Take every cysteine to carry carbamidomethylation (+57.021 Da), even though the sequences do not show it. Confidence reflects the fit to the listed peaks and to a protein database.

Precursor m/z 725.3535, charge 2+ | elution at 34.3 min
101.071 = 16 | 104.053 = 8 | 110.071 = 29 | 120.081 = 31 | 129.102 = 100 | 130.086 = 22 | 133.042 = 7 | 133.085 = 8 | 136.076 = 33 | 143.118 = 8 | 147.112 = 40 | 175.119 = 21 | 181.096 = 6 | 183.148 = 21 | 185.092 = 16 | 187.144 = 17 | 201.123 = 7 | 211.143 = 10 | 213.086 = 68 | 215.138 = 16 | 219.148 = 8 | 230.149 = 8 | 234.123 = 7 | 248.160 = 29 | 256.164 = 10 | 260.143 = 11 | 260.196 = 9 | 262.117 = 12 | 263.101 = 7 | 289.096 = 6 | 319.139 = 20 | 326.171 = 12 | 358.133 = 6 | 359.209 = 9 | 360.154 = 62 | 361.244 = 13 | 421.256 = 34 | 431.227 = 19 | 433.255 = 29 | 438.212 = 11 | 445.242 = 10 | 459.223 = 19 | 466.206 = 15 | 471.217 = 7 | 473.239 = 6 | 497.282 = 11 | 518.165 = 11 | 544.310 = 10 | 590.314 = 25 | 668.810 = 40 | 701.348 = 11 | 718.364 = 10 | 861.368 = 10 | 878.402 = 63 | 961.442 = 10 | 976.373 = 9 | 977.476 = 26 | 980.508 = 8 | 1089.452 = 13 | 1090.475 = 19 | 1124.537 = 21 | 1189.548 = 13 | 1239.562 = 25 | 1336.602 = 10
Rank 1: IPDFVCQGGDITK
Estimated confidence: firm, 99%
Formula: C63H100N16O21S
Theoretical neutral mass: 1448.6970 Da
Taxon: Homo sapiens
Stretches of unproven order: G8-D10
Labelled peaks:
147.112,y1
248.160,y2
361.244,y3
590.314,y6
718.364,y7
878.402,y8
977.476,y9
1124.537,y10
1239.562,y11
1336.602,y12
668.810,y12++
211.143,b2
326.171,b3
473.239,b4
1089.452,b10
129.102,y1-H2O
130.086,y1-NH3
230.149,y2-H2O
701.348,y7-NH3
861.368,y8-NH3
183.148,a2
445.242,a4
358.133,int(QGGD)
360.154,int(PDF)
459.223,int(PDFV)
101.071,Imm-Q
120.081,Imm-F
133.042,Imm-C(cam)

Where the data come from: Species sampled: Homo sapiens. Experimental condition: run type: fraction series; strain: MHCC97H; material: cells; health: hepatocellular carcinoma; method: Q Exactive, data-dependent LC-MS/MS. Peptide fragmentation: HCD.